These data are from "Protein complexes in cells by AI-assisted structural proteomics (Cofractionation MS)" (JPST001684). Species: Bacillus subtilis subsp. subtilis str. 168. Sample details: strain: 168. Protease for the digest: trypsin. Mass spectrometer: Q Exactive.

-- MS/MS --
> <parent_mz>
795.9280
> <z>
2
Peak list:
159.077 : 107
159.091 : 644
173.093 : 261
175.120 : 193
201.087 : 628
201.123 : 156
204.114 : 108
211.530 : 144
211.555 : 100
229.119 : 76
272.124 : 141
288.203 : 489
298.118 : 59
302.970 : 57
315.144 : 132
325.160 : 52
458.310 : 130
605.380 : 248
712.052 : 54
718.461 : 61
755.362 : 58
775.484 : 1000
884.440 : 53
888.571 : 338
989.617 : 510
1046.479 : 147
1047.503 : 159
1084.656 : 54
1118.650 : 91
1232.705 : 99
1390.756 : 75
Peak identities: y1 (175.12) | y2 (288.20) | y4 (458.31) | y5 (605.38) | y6 (718.46) | y7 (775.48) | y8 (888.57) | y9 (989.62) | y10 (1118.65) | y11 (1232.71) | y13 (1390.76) | b2 (201.09) | b3 (272.12) | a2 (173.09) | internal AS (159.08)
Peptide: AEASNETIGLFGLLR
Certainty: 0.99
Modifications: none | Elemental formula: C70H115N19O23 | Calculated monoisotopic mass: 1589.8413 Da | Error: +0.1 ppm | Intensity explained: 68% | Cleavages seen: 12 of 14 | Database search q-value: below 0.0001 | Species: Bacillus subtilis | Residues whose order the peaks leave open: A1-E2, G12-L13